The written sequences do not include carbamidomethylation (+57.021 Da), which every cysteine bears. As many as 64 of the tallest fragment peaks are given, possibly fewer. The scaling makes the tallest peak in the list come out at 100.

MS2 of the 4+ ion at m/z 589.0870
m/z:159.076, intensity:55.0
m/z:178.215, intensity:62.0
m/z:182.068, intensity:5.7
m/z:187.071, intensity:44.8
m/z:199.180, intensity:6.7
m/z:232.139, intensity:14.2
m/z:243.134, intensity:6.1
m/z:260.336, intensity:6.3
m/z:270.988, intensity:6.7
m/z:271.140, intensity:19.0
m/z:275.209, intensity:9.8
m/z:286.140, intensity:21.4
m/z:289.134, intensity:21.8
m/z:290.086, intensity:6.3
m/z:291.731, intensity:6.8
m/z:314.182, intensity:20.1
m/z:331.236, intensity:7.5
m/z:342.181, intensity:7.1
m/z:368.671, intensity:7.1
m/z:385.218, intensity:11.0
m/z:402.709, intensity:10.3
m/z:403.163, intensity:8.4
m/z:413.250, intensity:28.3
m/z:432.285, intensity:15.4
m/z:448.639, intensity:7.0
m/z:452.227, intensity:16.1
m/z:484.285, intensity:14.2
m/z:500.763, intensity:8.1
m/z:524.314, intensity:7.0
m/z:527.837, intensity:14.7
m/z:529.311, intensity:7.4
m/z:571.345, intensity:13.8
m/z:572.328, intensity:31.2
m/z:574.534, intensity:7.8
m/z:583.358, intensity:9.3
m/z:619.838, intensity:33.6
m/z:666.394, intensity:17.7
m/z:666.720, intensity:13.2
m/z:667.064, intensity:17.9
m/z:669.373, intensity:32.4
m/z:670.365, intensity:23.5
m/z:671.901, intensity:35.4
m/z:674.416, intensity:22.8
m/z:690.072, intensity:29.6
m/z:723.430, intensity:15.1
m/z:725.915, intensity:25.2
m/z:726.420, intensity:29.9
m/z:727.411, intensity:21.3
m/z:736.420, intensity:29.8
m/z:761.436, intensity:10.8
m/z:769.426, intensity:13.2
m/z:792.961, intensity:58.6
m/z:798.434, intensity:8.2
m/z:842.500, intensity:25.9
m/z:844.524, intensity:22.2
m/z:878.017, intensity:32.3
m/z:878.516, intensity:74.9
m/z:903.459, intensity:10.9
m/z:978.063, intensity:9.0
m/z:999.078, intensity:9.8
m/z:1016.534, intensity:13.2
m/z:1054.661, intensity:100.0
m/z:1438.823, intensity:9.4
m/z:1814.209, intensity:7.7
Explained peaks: 159.08 a2, 187.07 b2, 243.13 int LE, 286.14 b3, 289.13 int CK, 314.18 int AK(+114.04), 331.24 y3, 385.22 b7 2+, 413.25 int VAK(+114.04), 432.29 y4, 527.84 y9 2+, 666.39 y16 3+, 670.37 b6, 671.90 y11 2+, 674.42 y5, 690.07 y17 3+, 727.41 y12-H2O 2+, 736.42 y12 2+, 769.43 b7, 792.96 y13 2+, 842.50 y14 2+, 844.52 y7, 878.02 y15 2+, 999.08 y16 2+, 1054.66 y9
Peptide call: DAVAK(+114.04)AVLECKPLGIK(+114.04)TALK
Assignment confidence: 90%
Modified residues: a diglycine remnant of ubiquitin on K5 and a diglycine remnant of ubiquitin on K16
Chemical formula: C103H181N29O31S
Monoisotopic mass: 2352.3199 Da
Protein: E3 ubiquitin-protein ligase RNF213 (RNF213, Q63HN8)
Organism: Homo sapiens
Order not fixed by the main ion series: D1-A2, C10-K11, P12-L13, G14-I15, A18-K20

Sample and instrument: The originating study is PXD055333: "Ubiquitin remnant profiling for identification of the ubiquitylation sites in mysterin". Derived from Homo sapiens. The sample: strain: HEK293T; material: cells; genotype: mysterin RING finger and RZ finger mutant (H4014N/H4509A) overexpression; extract: K-ε-GG ubiquitin remnant peptide enrichment. Cleavage enzyme: trypsin. Instrument used: Orbitrap Fusion Lumos. Fragmentation used: HCD.